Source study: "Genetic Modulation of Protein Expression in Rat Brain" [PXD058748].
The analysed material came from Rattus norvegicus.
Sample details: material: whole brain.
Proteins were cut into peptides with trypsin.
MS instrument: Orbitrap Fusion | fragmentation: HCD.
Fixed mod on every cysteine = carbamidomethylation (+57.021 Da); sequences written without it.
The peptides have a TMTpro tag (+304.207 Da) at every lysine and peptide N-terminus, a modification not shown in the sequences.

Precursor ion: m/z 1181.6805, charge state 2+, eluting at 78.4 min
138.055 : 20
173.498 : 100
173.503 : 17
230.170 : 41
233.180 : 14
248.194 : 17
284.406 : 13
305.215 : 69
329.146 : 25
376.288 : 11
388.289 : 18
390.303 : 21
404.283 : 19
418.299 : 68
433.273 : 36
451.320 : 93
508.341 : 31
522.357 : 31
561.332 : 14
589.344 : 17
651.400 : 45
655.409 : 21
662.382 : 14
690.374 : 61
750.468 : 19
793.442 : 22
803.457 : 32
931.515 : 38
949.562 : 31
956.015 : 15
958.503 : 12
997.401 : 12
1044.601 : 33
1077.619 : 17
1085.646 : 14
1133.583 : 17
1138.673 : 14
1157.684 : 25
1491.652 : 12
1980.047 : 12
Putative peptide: QQEIQLLQQAQVEAK
Est. probability: 99%
Could also be: none
Precursor error: -2.1 ppm | Matched intensity: 49% | Bonds covered: 13 of 14 | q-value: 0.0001 | Protein: RIMS binding protein 2 (Rimbp2, D4A2L1) | Position in protein: 26-40 | Measured neutral mass: 2361.346 Da
What each peak is:
138.055 : 20 <?>
173.498 : 100 <?>
173.503 : 17 <?>
230.170 : 41 <?>
233.180 : 14 <?>
248.194 : 17 <?>
284.406 : 13 <?>
305.215 : 69 <whole tag>
329.146 : 25 <?>
376.288 : 11 <?>
388.289 : 18 <?>
390.303 : 21 <?>
404.283 : 19 <?>
418.299 : 68 <?>
433.273 : 36 <b1>
451.320 : 93 <y1>
508.341 : 31 <?>
522.357 : 31 <y2>
561.332 : 14 <b2>
589.344 : 17 <?>
651.400 : 45 <y3>
655.409 : 21 <?>
662.382 : 14 <a3>
690.374 : 61 <b3>
750.468 : 19 <y4>
793.442 : 22 <?>
803.457 : 32 <b4>
931.515 : 38 <b5>
949.562 : 31 <y6>
956.015 : 15 <?>
958.503 : 12 <?>
997.401 : 12 <?>
1044.601 : 33 <b6>
1077.619 : 17 <y7>
1085.646 : 14 <?>
1133.583 : 17 <?>
1138.673 : 14 <?>
1157.684 : 25 <b7>
1491.652 : 12 <?>
1980.047 : 12 <?>